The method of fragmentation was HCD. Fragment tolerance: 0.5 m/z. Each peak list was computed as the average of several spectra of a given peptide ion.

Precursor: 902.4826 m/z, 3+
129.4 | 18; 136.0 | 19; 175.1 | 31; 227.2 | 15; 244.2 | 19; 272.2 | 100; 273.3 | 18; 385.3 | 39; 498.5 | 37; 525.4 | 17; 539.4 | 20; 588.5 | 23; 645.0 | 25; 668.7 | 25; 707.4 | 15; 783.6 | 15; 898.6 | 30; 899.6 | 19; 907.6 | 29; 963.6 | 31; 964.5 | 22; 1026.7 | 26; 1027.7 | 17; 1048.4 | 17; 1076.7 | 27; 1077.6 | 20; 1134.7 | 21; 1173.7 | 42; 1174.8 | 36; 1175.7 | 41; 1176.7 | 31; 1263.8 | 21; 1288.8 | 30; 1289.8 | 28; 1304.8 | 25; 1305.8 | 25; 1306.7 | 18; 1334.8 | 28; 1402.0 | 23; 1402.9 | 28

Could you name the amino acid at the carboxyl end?
Arginine, R.

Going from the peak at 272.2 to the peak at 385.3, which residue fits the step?
The residue matching the gap of 113.1 is leucine or isoleucine (L/I), residue mass 113.1.

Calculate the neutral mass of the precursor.
The calculation (m/z − 1.00728) × 3 returns 2704.426 Da.

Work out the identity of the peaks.
175.1: y1
272.2: y2
385.3: y3
498.5: y4
668.7: y6
783.6: y7
898.6: y8
1026.7: y9
1173.7: y10
1304.8: y11
963.6: b8
1076.7: b9
1175.7: b10
588.5: b10 2+
645.0: b11 2+
1402.0: b12
1288.8: b11 or y22 2+
899.6: y8 isotope
964.5: b8 isotope
1027.7: y9 isotope
1077.6: b9 isotope
1174.8: y10 isotope
1176.7: b10 isotope
1305.8: y11 isotope

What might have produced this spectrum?
#1 ERFSSLENLVLIMFQDDAVLIPR (0.99)

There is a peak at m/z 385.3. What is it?
For m/z 385.3, the assignment is y3: the last 3 residues (IPR), charge 1+.